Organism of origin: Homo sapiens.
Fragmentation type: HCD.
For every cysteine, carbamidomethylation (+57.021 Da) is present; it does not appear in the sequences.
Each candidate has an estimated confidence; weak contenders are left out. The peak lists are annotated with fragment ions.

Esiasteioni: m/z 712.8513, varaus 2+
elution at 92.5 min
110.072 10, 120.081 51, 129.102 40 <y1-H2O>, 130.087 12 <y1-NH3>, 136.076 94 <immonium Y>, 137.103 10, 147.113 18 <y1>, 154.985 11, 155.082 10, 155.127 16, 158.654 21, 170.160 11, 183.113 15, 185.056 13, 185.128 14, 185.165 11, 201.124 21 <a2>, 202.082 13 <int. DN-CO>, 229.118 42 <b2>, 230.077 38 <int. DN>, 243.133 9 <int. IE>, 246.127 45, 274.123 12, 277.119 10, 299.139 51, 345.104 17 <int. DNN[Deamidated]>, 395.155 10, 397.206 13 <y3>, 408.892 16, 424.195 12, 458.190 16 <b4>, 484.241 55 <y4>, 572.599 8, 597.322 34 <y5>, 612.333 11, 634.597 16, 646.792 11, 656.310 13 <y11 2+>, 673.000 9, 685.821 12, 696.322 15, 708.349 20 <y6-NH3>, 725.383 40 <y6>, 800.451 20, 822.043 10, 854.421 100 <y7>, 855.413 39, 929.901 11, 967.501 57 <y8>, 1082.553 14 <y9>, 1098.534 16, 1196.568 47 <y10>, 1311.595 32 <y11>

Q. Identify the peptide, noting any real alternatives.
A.
  IDNN[Deamidated]IEQISSYK (85%)
  IDN[Deamidated]NIEQISSYK (10%)
The doubt is over which residue is modified.

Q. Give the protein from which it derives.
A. Keratin, type I cytoskeletal 10 (KRT10, P13645), residues 351 to 362.

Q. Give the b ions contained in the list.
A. b2 and b4.

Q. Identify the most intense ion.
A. The annotation at m/z 854.421 is y7, which stands for the last 7 residues (EQISSYK), charge 1+.

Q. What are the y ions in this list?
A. y1, y3, y4, y5, y6, y7, y8, y9, y10 and y11.